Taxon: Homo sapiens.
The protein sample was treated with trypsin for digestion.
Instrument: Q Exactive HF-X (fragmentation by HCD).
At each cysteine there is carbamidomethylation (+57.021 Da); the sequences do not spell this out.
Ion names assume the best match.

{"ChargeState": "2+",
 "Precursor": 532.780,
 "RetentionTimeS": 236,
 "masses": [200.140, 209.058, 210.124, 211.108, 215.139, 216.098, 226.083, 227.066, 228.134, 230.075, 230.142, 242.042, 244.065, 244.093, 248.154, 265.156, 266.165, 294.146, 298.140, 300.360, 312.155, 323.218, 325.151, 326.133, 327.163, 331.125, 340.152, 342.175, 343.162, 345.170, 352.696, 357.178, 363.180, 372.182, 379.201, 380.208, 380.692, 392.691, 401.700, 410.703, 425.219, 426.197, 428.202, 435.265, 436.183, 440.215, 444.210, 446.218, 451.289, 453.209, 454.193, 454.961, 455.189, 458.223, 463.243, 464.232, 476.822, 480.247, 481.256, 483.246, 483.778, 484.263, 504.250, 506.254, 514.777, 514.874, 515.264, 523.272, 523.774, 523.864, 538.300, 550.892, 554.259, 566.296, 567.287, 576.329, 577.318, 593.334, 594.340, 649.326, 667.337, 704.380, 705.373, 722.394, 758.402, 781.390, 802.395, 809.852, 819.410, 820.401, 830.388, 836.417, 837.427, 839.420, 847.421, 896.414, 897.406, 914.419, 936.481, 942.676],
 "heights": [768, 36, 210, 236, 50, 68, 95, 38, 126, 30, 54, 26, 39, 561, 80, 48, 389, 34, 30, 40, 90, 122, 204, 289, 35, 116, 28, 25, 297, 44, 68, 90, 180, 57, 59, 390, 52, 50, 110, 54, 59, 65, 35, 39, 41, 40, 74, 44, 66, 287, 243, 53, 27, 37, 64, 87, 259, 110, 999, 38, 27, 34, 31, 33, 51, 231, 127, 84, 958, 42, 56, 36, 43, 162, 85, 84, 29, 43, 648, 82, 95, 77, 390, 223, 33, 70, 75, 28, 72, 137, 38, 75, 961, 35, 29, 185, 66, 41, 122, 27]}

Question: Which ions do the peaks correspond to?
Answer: a(2) at 200.140, b(2)-H2O at 210.124, b(2)-NH3 at 211.108, int(LT) at 215.139, int(TN) at 216.098, b(2) at 228.134, int(ND) at 230.075, int(DQ) at 244.093, y(2)-H2O at 248.154, y(2) at 266.165, b(3)-H2O at 325.151, b(3)-NH3 at 326.133, int(TND) at 331.125, b(3) at 343.162, y(6)-H2O 2+ at 352.696, int(DQL) at 357.178, y(3)-NH3 at 363.180, y(3) at 380.208, y(7)-NH3 2+ at 410.703, int(LTND) at 444.210, b(4)-H2O at 453.209, b(4)-NH3 at 454.193, int(DQLT) at 458.223, y(4)-H2O at 463.243, y(4)-NH3 at 464.232, y(4) at 481.256, parent-H2O 2+ at 523.774, b(5)-H2O at 566.296, y(5)-H2O at 576.329, y(5)-NH3 at 577.318, y(5) at 594.340, b(6)-H2O at 667.337, y(6)-NH3 at 705.373, y(6) at 722.394, b(7)-H2O at 781.390, y(7)-H2O at 819.410, y(7)-NH3 at 820.401, y(7) at 837.427, b(8)-H2O at 896.414, b(8) at 914.419

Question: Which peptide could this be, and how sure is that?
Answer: QVDQLTNDK(+4) 99%

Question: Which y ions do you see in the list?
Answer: y2, y3, y4, y5, y6 and y7.

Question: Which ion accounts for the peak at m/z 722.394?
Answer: What appears at m/z 722.394 is y(6), namely the last 6 residues (QLTNDK), charge 1+.

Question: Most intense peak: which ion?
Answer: Peak m/z 481.256 -> y(4): the last 4 residues (TNDK), charge 1+.